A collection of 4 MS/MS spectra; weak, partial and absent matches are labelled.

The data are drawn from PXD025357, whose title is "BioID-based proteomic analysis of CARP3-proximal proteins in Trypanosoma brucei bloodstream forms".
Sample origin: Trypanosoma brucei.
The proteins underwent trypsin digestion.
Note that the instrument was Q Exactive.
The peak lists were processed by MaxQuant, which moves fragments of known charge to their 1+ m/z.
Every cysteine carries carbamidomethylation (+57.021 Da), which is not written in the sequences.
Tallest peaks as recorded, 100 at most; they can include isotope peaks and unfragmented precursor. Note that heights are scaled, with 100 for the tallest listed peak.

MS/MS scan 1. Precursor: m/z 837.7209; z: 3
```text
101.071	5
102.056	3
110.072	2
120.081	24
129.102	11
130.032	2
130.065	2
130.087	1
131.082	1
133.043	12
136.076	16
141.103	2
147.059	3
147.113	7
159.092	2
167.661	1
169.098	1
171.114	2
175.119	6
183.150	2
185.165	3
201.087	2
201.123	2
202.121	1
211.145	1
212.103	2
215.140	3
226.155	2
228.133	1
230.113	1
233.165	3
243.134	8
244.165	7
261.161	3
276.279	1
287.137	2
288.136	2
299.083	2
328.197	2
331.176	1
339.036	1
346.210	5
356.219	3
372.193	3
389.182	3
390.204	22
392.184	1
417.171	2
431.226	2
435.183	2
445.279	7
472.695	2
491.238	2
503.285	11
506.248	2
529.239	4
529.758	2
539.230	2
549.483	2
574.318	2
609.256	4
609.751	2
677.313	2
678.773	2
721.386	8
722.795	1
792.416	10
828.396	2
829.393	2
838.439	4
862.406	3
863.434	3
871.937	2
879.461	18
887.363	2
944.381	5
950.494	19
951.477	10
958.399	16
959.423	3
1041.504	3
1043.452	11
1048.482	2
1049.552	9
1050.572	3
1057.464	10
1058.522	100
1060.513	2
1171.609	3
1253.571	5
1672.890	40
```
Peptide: IPM[+15.9949]CPE[+14.0157]EAVCSSAVASAFEVQAK - about even; IPM[+15.9949]CPEE[+14.0157]AVCSSAVASAFEVQAK - about even
The doubt is over which residue is modified.
Precursor neutral mass: 2510.141 Da
Identified fragments for the first candidate:
101.071 → Imm-Q
102.056 → Imm-E
120.081 → Imm-F
129.102 → y_1-H2O
130.087 → y_1-NH3
133.043 → Imm-C(cam)
147.113 → y_1
183.150 → a_2
201.123 → y_2-NH3
211.145 → b_2
212.103 → internal-ASA-H2O
230.113 → internal-ASA
328.197 → y_3-H2O
346.210 → y_3
431.226 → y_8-H2O++
445.279 → y_4
574.318 → y_5
721.386 → y_6
792.416 → y_7
879.461 → y_8
887.363 → b_7
950.494 → y_9
958.399 → b_8
1049.552 → y_10
1057.464 → b_9

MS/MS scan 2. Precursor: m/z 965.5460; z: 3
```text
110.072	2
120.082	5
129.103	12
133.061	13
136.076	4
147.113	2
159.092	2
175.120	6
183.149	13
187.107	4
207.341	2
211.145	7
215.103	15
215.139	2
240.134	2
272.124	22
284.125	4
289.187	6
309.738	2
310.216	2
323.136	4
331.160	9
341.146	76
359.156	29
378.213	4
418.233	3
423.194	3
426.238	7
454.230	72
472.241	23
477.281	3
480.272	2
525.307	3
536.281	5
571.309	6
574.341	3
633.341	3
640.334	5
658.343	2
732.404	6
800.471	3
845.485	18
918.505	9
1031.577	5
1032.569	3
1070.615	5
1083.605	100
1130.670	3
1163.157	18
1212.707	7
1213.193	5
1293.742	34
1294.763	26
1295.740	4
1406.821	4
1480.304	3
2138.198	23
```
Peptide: [+27.9949]-SVGSLVSVPVIHGEVLPLPGELGVIEAAK - about even
Precursor neutral mass: 2893.616 Da
Identified fragments:
110.072 → Imm-H
129.103 → y_1-H2O
147.113 → y_1
183.149 → internal-LP-CO
187.107 → a_2
211.145 → internal-LP
215.103 → b_2
272.124 → b_3
284.125 → internal-PGE
289.187 → y_3
331.160 → a_4
341.146 → b_4-H2O
359.156 → b_4
418.233 → y_4
454.230 → b_5-H2O
472.241 → b_5
571.309 → b_6
640.334 → b_7-H2O
658.343 → b_7
1083.605 → y_11
1293.742 → y_13
1406.821 → y_14

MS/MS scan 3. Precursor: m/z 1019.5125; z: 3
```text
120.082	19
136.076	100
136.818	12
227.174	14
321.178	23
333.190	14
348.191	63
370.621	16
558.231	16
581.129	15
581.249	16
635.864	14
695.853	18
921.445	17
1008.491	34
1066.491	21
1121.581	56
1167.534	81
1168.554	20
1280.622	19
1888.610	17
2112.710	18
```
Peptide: IAYIPDVAAYVSN[+0.9840]GGGADTVISNLLMESSK - less likely; IAYIPDVAAYVSNGGGADTVISNLLMESSK as its M+1 isotope - less likely
The extra dalton could be deamidation or an isotope peak.
Precursor neutral mass: 3055.516 Da
Identified fragments for the first candidate:
136.076 → Imm-Y
227.174 → internal-LL
321.178 → y_3
348.191 → b_3
581.249 → y_5
1008.491 → y_9
1121.581 → y_10

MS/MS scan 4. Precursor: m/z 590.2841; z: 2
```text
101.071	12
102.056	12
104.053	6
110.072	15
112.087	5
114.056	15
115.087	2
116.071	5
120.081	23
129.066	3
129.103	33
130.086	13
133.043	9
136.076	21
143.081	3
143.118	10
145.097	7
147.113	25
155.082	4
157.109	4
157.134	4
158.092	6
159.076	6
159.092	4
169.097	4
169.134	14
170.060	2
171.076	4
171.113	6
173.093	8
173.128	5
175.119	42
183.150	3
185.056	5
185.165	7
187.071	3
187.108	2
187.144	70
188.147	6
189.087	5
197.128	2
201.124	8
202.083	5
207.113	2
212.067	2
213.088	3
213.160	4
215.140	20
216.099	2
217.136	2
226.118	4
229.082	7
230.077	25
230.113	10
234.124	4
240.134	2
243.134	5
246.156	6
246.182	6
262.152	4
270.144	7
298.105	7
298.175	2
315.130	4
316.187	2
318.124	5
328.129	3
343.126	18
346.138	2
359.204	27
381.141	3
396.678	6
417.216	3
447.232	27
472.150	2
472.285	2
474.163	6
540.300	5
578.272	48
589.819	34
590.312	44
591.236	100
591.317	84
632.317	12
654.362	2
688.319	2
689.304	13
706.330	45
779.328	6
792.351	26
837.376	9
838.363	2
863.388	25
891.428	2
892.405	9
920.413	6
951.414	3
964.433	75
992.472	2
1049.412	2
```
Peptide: TITACCIPSR as its M+1 isotope - highly likely
Elemental formula: C47H83N15O16S2; Precursor neutral mass: 1178.554 Da (M+1 peak); Order not fixed by the main ion series: T1-I2
Identified fragments:
112.087 → Imm-R-NH3
133.043 → Imm-C(cam)
157.109 → y_1-H2O
158.092 → y_1-NH3
175.119 → y_1
187.144 → a_2
188.147 → a_2 M+1
197.128 → b_2-H2O
215.140 → b_2
262.152 → y_2
298.175 → b_3-H2O
316.187 → b_3
359.204 → y_3
396.678 → y_6++
472.285 → y_4
632.317 → y_5
792.351 → y_6
863.388 → y_7
964.433 → y_8